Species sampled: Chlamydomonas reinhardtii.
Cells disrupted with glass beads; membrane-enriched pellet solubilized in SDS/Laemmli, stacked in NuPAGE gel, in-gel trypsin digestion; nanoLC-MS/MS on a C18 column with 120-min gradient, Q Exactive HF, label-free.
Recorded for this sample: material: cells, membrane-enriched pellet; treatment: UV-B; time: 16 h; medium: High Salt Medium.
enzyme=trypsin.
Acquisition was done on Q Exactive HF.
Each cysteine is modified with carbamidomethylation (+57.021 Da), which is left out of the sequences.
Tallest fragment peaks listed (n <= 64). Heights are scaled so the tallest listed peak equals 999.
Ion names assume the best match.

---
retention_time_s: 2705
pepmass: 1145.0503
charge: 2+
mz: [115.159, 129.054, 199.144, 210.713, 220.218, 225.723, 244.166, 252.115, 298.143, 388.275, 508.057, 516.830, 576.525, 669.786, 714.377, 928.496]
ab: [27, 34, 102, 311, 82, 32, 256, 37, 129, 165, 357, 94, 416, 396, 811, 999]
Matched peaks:
  244.166 y2
  714.377 y7
  928.496 y9
  199.144 b2
ID: VVDTTNDASSGAGWTIGENGLPK, 0.60